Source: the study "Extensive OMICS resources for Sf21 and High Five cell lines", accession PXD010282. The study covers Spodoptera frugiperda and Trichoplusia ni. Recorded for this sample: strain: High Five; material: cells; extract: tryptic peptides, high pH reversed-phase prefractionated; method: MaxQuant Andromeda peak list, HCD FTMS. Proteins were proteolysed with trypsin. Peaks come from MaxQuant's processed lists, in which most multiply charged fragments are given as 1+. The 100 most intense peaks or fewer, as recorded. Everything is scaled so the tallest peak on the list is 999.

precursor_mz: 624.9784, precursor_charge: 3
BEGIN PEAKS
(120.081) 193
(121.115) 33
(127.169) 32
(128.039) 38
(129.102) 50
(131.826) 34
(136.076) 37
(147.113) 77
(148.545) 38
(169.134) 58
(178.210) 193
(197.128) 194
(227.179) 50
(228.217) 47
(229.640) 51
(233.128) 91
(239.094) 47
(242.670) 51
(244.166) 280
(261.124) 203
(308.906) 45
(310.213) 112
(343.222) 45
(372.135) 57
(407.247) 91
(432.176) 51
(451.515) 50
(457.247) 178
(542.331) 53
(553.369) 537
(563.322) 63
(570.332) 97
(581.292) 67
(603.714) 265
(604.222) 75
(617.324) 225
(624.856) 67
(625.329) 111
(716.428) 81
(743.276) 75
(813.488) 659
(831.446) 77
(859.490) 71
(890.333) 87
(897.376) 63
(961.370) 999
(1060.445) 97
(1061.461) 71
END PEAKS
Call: M(+15.99)DVDHEFAVPYPVIPK [0.99]
Theoretical neutral mass: 1871.9128 Da
Explained intensity: 68%
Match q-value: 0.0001
Protein match: U4/U6 small nuclear ribonucleoprotein Prp31 (LOC113504382, A0A7E5WNU7)
Residues: 27-42
Measured neutral mass: 1871.913 Da
Explained peaks:
961.370  b8
813.488  y7
553.369  y5
244.166  y2
261.124  internal PY
197.128  internal VP
120.081  imm F
457.247  internal VPYP
310.213  internal PVI
570.332  internal PYPVI
1060.445  b9
233.128  internal PY-28
407.247  y7^2
890.333  b7
716.428  y6
147.113  y1
897.376  b8-64
169.134  internal VP-28
372.135  b6^2
129.102  y1-18
136.076  imm Y